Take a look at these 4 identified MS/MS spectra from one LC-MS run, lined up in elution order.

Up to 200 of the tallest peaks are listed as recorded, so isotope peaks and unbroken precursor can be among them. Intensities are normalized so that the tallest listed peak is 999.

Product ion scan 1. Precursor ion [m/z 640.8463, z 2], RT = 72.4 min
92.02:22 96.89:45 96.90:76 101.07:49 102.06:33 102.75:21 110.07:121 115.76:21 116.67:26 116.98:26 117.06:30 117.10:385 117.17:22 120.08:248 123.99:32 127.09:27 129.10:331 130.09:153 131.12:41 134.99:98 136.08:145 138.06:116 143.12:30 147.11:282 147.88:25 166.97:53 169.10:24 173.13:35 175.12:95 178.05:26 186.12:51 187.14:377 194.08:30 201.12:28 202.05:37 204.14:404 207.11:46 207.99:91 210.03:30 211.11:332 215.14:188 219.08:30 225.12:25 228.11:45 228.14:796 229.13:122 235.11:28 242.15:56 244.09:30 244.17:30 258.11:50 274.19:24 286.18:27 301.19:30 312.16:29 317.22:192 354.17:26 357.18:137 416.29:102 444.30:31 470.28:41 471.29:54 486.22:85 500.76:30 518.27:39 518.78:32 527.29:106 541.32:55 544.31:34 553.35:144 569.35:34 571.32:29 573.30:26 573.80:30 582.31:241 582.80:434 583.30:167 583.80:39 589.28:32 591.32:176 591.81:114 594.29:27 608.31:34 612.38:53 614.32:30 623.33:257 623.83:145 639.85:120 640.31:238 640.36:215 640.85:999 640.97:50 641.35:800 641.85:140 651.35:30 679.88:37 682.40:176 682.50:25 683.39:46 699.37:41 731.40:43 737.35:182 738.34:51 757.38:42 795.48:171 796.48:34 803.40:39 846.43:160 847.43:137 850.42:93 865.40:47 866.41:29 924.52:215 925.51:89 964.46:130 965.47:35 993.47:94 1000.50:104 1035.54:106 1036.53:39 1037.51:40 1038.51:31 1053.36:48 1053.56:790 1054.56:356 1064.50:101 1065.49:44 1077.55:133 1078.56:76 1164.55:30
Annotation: precursor++ (640.85) | precursor++ isotope (641.35) | b2 (228.14) | y9 (1053.56) | y10-NH3++ (582.80) | y2 (204.14) | y9 isotope (1054.56) | b2-NH3 (211.11) | y1-H2O (129.10) | y1 (147.11) | y10-H2O++ (582.31) | y8 (924.52) | y3 (317.22) | y10++ (591.32) | y6 (682.40) | y7 (795.48) | y10-NH3++ isotope (583.30) | y1-NH3 (130.09) | y5 (553.35) | precursor++ 2nd isotope (641.85) | b3 (357.18) | b9 (1077.55) | b8 (964.46) | imm. H (110.07) | y10++ isotope (591.81) | y9++ (527.29) | y9-H2O (1035.54) | y4 (416.29) | b4 (486.22) | b9 isotope (1078.56) | y2-H2O (186.12) | int. QE (258.11) | imm. Q (101.07) | b7 (865.40) | y9-NH3 (1036.53) | y9-H2O++ (518.27) | y10-NH3++ 2nd isotope (583.80) | b8 isotope (965.47) | imm. E (102.06) | b7 isotope (866.41)
Proposed sequence: VQEEIEHVIGK [confident, 99%]
Formula: C56H93N15O19 | Precursor mass error: +0.6 ppm | Intensity explained: 59% | Observed mass: 1279.678 Da | Order not fixed by the main ion series: none

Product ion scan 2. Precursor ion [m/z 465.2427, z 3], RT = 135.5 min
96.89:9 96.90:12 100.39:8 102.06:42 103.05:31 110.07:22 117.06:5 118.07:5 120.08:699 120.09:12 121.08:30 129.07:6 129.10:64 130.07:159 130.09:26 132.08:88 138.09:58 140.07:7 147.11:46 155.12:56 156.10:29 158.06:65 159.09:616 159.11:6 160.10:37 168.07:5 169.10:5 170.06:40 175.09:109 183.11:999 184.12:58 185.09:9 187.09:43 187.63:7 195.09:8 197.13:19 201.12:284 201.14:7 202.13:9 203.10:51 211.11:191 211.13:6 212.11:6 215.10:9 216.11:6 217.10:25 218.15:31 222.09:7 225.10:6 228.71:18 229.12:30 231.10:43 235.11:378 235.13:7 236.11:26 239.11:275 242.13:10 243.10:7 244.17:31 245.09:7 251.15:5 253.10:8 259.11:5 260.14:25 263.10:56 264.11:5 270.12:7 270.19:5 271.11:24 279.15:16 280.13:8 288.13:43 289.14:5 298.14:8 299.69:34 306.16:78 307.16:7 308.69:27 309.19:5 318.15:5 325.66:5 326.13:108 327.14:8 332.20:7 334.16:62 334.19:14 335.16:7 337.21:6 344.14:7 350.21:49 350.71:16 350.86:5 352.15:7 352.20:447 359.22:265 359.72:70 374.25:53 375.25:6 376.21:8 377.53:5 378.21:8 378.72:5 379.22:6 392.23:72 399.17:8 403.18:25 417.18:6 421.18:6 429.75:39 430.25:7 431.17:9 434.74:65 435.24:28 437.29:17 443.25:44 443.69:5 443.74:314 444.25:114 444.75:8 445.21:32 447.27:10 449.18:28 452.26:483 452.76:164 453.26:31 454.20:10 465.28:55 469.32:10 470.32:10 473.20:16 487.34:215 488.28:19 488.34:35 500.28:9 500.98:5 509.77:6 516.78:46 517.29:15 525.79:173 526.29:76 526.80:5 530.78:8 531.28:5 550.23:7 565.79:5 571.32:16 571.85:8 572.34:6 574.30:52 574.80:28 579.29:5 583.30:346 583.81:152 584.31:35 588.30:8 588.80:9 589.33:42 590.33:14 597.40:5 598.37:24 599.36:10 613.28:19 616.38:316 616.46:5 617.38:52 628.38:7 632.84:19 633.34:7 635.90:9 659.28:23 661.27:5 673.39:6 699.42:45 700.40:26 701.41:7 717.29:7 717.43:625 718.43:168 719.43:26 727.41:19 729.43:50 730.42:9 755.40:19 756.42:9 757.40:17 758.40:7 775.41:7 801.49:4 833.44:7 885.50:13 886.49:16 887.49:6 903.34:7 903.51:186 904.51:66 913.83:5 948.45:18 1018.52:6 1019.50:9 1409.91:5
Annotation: imm. F (120.08) | y6 (717.43) | imm. W (159.09) | y7++ (452.26) | int. DF-CO (235.11) | y9++ (583.30) | y5 (616.38) | y7-NH3++ (443.74) | a2 (201.12) | y6++ (359.22) | y4 (487.34) | b2-H2O (211.11) | y7 (903.51) | y8++ (525.79) | y6 isotope (718.43) | y7++ isotope (452.76) | y9++ isotope (583.81) | y7-NH3++ isotope (444.25) | b3-H2O (326.13) | int. FW-CO (306.16) | y8++ isotope (526.29) | y6++ isotope (359.72) | y7 isotope (904.51) | y1-H2O (129.10) | int. FW (334.16) | int. DF (263.10) | y3 (374.25) | y9-H2O++ (574.30) | y5 isotope (617.38) | int. TE-CO (203.10) | y6-H2O++ (350.21) | y8-H2O++ (516.78) | y1 (147.11) | y6-H2O (699.42) | y7-H2O++ (443.25) | int. TE (231.10) | int. WT (288.13) | a1 (102.06) | imm. W isotope (160.10) | y9++ 2nd isotope (584.31) | y4 isotope (488.34) | y5-H2O++ (299.69) | y7++ 2nd isotope (453.26) | y4++ (244.17) | y2 (218.15) | b2 (229.12) | imm. F isotope (121.08) | y9-H2O++ isotope (574.80) | int. DFW (449.18) | y5++ (308.69) | y1-NH3 (130.09) | y6 2nd isotope (719.43) | y6-NH3 (700.40) | int. DF-CO isotope (236.11) | int. WT-CO (260.14) | y5-H2O (598.37) | b5-H2O (659.28) | y10++ (632.84) | b4-H2O (473.20) | y6-H2O++ isotope (350.71) | y8-H2O++ isotope (517.29) | y7-H2O (885.50) | y5-NH3 (599.36) | y4-H2O (469.32) | int. VD (215.10) | int. TELR (500.28) | a2 isotope (202.13) | b3-H2O isotope (327.14) | y7-NH3++ 2nd isotope (444.75) | int. WTE-H2O (399.17) | int. DFWT (550.23) | int. FW-CO isotope (307.16) | y6-NH3 isotope (701.41) | y10++ isotope (633.34) | int. WT-H2O (270.12) | y3++ (187.63) | b3 (344.14) | b2-H2O isotope (212.11) | y3 isotope (375.25) | int. WTE (417.18) | int. DF isotope (264.11) | y8+++ (350.86) | y8++ 2nd isotope (526.80) | y5++ isotope (309.19) | int. WT isotope (289.14) | int. LR (270.19)
Proposed sequence: EVDFWTELRAK [confident, 99%]
Formula: C64H96N16O19 | Precursor mass error: +1.8 ppm | Intensity explained: 67% | From protein: Liver carboxylesterase 1 (Ces1, Q8VCC2) | Protein's organism: Mus musculus | Observed mass: 1392.706 Da | Order not fixed by the main ion series: none

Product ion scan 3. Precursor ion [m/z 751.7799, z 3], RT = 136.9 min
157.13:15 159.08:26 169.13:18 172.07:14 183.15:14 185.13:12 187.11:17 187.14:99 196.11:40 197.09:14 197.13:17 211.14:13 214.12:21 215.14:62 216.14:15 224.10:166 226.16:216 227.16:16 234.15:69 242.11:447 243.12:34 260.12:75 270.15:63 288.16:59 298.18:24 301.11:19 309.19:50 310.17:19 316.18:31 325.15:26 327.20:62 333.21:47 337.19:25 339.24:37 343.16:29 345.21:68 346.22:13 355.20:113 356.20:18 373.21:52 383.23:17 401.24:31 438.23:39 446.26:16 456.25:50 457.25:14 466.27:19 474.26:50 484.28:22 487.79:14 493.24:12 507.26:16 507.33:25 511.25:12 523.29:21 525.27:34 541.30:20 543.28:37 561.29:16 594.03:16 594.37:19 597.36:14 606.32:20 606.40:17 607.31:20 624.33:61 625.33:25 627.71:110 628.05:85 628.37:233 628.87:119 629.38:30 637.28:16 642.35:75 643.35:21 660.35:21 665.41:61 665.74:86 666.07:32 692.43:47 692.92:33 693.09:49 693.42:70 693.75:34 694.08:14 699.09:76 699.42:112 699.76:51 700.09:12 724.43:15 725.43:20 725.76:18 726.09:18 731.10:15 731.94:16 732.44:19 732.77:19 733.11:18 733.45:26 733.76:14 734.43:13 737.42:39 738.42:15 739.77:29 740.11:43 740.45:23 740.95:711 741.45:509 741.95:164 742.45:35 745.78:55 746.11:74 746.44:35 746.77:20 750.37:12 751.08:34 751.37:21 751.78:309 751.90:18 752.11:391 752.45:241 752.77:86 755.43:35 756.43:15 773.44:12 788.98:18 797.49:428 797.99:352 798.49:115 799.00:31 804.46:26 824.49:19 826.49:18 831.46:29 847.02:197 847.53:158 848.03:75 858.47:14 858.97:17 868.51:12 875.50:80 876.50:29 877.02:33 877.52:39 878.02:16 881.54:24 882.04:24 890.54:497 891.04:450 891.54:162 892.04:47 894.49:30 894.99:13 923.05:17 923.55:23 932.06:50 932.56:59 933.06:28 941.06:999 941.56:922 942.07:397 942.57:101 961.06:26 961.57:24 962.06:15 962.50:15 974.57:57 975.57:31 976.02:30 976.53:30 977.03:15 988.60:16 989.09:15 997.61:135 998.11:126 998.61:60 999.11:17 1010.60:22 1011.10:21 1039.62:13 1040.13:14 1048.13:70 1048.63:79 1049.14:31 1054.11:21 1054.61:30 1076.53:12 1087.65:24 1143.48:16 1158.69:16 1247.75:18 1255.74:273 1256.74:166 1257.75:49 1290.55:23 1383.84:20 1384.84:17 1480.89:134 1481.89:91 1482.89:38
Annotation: y18++ (941.06) | y18++ isotope (941.56) | y14++ (740.95) | y14++ isotope (741.45) | y17++ (890.54) | y17++ isotope (891.04) | b3-H2O (242.11) | y15++ (797.49) | y18++ 2nd isotope (942.07) | precursor+++ isotope (752.11) | y15++ isotope (797.99) | precursor+++ (751.78) | y12 (1255.74) | precursor+++ 2nd isotope (752.45) | y12++ (628.37) | int. PK (226.16) | y16++ (847.02) | y12 isotope (1256.74) | y14++ 2nd isotope (741.95) | y17++ 2nd isotope (891.54) | y16++ isotope (847.53) | y19++ (997.61) | y14 (1480.89) | y19++ isotope (998.11) | y12++ isotope (628.87) | y15++ 2nd isotope (798.49) | b4-H2O (355.20) | y6-H2O (699.42) | y18++ 3rd isotope (942.57) | int. TI-CO (187.14) | y14 isotope (1481.89) | y19+++ isotope (665.74) | y8 (875.50) | y20++ isotope (1048.63) | y20+++ (699.09) | y16++ 2nd isotope (848.03) | b3 (260.12) | b7-H2O (642.35) | precursor-H2O+++ isotope (746.11) | y20++ (1048.13) | y2 (234.15) | a4 (345.21) | int. TSV-H2O (270.15) | int. TI (215.14) | y19+++ (665.41) | y19++ 2nd isotope (998.61) | y18-H2O++ isotope (932.56) | int. TSV (288.16) | y9 (974.57) | precursor-H2O+++ (745.78) | b4 (373.21) | b5 (474.26) | b5-H2O (456.25) | y18-H2O++ (932.06) | y12 2nd isotope (1257.75) | y3 (333.21) | y17++ 3rd isotope (892.04) | y13++ (692.43) | y14 2nd isotope (1482.89) | int. LPK (339.24) | b6-H2O (543.28) | b8-H2O (755.43) | precursor-H2O+++ 2nd isotope (746.44) | y14++ 3rd isotope (742.45) | b3-H2O isotope (243.12) | y19+++ 2nd isotope (666.07) | y3-NH3 (316.18) | y9 isotope (975.57) | y15++ 3rd isotope (799.00) | int. ITSV (401.24) | y20++ 2nd isotope (1049.14) | b21++ isotope (1054.61) | y12++ 2nd isotope (629.38) | y8 isotope (876.50) | y18-H2O++ 2nd isotope (933.06) | b19++ (961.06) | b2 (159.08) | y21+++ 2nd isotope (733.45) | y7 (804.46) | int. PKPAL (507.33) | y10 (1087.65) | y17-H2O++ isotope (882.04) | y17-H2O++ (881.54) | b20++ (1010.60) | b7 (660.35) | b20++ isotope (1011.10) | b21++ (1054.11) | b7-H2O isotope (643.35) | y13 (1383.84) | precursor-H2O+++ 3rd isotope (746.77) | y21+++ (732.77) | y14-H2O++ isotope (732.44) | y21+++ isotope (733.11) | b4-H2O isotope (356.20) | y15-NH3++ (788.98) | y13 isotope (1384.84) | int. PKPALV (606.40) | y19++ 3rd isotope (999.11) | int. TI-H2O (197.13) | int. SV (187.11) | y11 (1158.69) | int. PK isotope (227.16) | y14-H2O++ (731.94) | a5 (446.26) | b6 (561.29) | y19-H2O++ (988.60) | y2-H2O (216.14) | int. AL-CO (157.13) | y19-H2O++ isotope (989.09) | b5-H2O isotope (457.25) | y20-NH3++ isotope (1040.13) | y8-NH3 (858.47) | int. LP-CO (183.15) | y9++ (487.79) | int. LP (211.14) | y20-NH3++ (1039.62) | a4 isotope (346.22) | int. AL (185.13) | b8 (773.44)
Proposed sequence: GTTITSVLPKPALVASRVEVSK [confident, 99%]
Formula: C100H177N27O31 | Precursor mass error: +3.3 ppm | Intensity explained: 84% | From protein: Carbamoyl-phosphate synthase [ammonia], mitochondrial (Cps1, Q8C196) | Protein's organism: Mus musculus | Observed mass: 2252.318 Da | Order not fixed by the main ion series: S16-E19

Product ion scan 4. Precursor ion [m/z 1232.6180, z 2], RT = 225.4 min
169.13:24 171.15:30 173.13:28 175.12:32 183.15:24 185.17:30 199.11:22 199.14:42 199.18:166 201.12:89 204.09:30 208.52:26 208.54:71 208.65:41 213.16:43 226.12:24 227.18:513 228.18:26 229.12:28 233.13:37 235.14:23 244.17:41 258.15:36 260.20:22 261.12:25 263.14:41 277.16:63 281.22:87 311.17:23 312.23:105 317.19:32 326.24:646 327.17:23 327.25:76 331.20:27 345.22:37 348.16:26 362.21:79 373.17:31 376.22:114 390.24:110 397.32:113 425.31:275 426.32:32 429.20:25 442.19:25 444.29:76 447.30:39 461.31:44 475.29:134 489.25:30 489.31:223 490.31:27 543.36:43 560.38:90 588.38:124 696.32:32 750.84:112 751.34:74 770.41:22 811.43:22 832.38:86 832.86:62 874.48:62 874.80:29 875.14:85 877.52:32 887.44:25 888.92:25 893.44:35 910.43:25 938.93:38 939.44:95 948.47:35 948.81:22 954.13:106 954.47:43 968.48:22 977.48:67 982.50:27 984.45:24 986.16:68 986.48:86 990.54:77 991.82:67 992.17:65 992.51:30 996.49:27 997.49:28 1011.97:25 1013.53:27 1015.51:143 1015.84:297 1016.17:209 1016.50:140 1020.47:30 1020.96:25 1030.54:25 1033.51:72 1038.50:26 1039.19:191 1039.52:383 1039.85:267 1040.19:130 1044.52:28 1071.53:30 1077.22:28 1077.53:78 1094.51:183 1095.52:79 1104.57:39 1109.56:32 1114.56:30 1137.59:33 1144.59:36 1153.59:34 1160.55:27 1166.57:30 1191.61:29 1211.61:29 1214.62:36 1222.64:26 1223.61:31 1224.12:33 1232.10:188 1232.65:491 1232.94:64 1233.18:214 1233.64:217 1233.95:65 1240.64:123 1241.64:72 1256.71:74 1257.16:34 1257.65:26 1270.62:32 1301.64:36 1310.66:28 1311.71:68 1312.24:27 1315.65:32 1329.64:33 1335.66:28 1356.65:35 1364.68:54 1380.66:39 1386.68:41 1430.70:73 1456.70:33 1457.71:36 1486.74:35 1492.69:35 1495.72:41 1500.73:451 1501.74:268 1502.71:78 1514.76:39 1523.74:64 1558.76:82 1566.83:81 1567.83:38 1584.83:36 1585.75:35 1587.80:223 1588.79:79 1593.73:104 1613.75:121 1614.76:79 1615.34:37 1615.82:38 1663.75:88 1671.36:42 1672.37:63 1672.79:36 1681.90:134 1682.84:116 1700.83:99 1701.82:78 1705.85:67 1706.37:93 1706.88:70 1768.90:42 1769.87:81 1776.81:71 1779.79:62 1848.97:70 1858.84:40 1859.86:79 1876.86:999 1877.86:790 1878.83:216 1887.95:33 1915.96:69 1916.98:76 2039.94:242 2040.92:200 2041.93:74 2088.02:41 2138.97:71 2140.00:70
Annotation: y16 (1876.86) | y16 isotope (1877.86) | b3 (326.24) | b2 (227.18) | b4 (425.31) | y17 (2039.94) | a2 (199.18) | b13 (1681.90) | int. LVVY (475.29) | b5 (588.38) | a4 (397.32) | int. LVV (312.23) | y14 (1593.73) | a5 (560.38) | b12 (1566.83) | int. VVY (362.21) | y16-NH3 (1859.86) | b3 isotope (327.25) | b10 (1256.71) | y18 (2138.97) | b15 (1915.96) | y15 (1779.79) | b14 (1768.90) | b17 (2088.02) | y16-H2O (1858.84) | y16++ (938.93) | b12 isotope (1567.83) | b19++ (1144.59) | y13 (1492.69) | precursor-H2O++ isotope (1224.12) | b4 isotope (426.32) | y7 (696.32) | precursor-H2O++ (1223.61) | int. GDLS (373.17) | y17++ (1020.47) | b17++ (1044.52) | b2 isotope (228.18) | y17-NH3++ (1011.97) | y17++ isotope (1020.96)
Proposed sequence: LLVVYPWTQRYFDSFGDLSSA [confident, 99%]
Formula: C117H166N26O33 | Precursor mass error: +4.2 ppm | Intensity explained: 33% | Observed mass: 2463.221 Da | Order not fixed by the main ion series: Q9-R10, Y11-F12, G16-D17, L18-S19, S20-A21

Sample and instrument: The biological source of the sample is Mus musculus. Conditions of this sample: material: primary hepatocytes; genotype: liver-specific Cluh knockout. Cleaved with trypsin. Acquired on Q Exactive with HCD.